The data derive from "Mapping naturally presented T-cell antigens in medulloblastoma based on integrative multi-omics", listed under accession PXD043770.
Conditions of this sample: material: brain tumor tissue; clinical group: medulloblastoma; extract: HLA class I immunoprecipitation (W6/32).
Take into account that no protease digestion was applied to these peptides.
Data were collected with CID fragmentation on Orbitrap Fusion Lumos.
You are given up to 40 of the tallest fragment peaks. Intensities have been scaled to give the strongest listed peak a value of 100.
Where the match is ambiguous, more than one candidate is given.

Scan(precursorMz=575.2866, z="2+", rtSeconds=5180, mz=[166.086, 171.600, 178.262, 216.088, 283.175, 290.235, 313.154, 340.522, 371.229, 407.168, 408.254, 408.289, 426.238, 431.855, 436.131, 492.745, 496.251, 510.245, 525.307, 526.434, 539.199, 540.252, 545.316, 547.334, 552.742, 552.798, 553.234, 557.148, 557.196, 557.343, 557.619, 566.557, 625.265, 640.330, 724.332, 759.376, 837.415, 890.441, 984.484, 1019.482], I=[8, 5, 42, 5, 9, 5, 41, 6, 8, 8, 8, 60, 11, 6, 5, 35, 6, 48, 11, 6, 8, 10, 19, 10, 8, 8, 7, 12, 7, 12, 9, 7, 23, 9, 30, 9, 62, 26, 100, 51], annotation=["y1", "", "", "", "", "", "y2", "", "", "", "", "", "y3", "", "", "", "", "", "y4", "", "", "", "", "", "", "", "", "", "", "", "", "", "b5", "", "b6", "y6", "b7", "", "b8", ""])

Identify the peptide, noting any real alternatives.
#1 VYQSM[Oxidation]VLFF	99%

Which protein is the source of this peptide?
1-acyl-sn-glycerol-3-phosphate acyltransferase epsilon (AGPAT5, Q9NUQ2), residues 57 to 65.

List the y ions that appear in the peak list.
y1, y2, y3, y4 and y6.

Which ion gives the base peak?
The ion at m/z 984.484 is b8, corresponding to the first 8 residues (VYQSMVLF), charge 1+.